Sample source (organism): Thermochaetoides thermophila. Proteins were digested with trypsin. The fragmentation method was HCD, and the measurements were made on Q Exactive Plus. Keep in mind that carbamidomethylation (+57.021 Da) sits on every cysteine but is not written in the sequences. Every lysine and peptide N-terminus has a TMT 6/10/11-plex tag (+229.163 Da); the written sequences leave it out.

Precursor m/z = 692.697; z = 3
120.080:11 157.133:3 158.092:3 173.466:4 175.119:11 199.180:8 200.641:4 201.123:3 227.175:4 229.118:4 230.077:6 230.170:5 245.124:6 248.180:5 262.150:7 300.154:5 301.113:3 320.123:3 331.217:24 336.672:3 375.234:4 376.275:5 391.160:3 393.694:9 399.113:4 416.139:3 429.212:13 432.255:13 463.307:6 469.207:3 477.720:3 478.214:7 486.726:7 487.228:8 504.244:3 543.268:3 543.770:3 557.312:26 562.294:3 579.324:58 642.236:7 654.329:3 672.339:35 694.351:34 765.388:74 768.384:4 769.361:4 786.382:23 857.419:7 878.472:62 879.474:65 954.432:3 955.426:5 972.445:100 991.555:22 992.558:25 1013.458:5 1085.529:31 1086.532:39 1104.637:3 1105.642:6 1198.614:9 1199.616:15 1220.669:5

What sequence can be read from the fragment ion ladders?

The precursor's neutral mass is 2075.069 Da, given m/z 692.697 and charge 3+.

Start at 19.018 (water plus a proton) and follow the y series from the C-terminus:
y1 175.119: +156.101 = R
y2 262.150: +87.031 = S
y3 375.234: +113.084 = L/I
y4 432.255: +57.021 = G
y5 579.324: +147.069 = F
y6 694.351: +115.027 = D
y7 765.388: +71.037 = A
y8 878.472: +113.084 = L/I
y9 991.555: +113.083 = L/I
y10 1104.637: +113.082 = L/I
How far from the last y ion to MH+? 971.44 = an open gap

b ladder from the N-terminus, baseline proton = 1.007:
b1 331.217: +330.210 = T with the terminal +229.16
b3 557.312: +226.095 = a gap consistent with E + P
b4 672.339: +115.027 = D
b5 786.382: +114.043 = N
b6 857.419: +71.037 = A
b7 972.445: +115.026 = D
b8 1085.529: +113.084 = L/I
b9 1198.614: +113.085 = L/I

These singly charged ions give only part of the sequence: T<226.095>DNADLLLADFGLSR. Leu and Ile weigh the same, so both are written L.

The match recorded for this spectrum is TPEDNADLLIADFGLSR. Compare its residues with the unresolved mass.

PE weighs 226.095, for the gap of 226.095.
The whole peptide comes to 2075.074 Da, against 2075.069 measured.

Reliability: 0.99
Peaks accounted for:
immonium F: 120.080
y1-NH3: 158.092
y1: 175.119
internal LL-CO: 199.180
internal LS: 201.123
internal LL: 227.175
internal DL: 229.118
internal DN: 230.077
tag ion: 230.170
y2-NH3: 245.124
y2: 262.150
internal ADL: 300.154
internal DNA: 301.113
internal DFG: 320.123
b1: 331.217
y3: 375.234
internal ADFG: 391.160
internal DNAD: 416.139
y4: 432.255
b3: 557.312
y5-NH3: 562.294
y5: 579.324
internal PEDNAD: 642.236
b4-H2O: 654.329
b4: 672.339
y6: 694.351
y7: 765.388
b5-NH3: 769.361
b5: 786.382
b6: 857.419
y8: 878.472
y8 iso1: 879.474
b7-H2O: 954.432
b7-NH3: 955.426
b7: 972.445
y9: 991.555
y9 iso1: 992.558
b8: 1085.529
b8 iso1: 1086.532
y10: 1104.637
b9: 1198.614